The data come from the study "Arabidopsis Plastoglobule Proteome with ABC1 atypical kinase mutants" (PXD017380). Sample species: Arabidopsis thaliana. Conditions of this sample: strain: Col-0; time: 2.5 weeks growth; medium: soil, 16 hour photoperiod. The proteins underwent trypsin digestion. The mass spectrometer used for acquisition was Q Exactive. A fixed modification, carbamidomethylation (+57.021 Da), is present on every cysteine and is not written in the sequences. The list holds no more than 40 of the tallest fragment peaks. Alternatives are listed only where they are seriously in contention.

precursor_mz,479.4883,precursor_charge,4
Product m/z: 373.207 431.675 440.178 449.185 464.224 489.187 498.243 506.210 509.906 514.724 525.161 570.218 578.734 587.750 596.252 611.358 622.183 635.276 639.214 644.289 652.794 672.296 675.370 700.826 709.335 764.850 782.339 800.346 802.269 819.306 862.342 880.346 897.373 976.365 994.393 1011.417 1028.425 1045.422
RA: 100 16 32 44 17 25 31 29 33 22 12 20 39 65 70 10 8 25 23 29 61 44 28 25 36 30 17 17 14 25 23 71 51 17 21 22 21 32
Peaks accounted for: 596.25 y9++, 587.75 y9-NH3++, 652.79 y10++, 897.37 y7-NH3+, 672.30 y5+, 449.19 y7-NH3++, 709.34 y11++, 764.85 y12-NH3++, 506.21 y8-NH3++, 644.29 y10-NH3++, 700.83 y11-NH3++, 514.72 y8++, 1011.42 y8-NH3+, 1028.43 y8+, 782.34 y6-H2O+, 800.35 y6+, 611.36 b6+
First choice: NGVVQLIYNNQFQPEK plus an aluminium ion in place of three protons (+23.958 Da), site not determined (confidence 40%)
Neutral mass: 1913.924 Da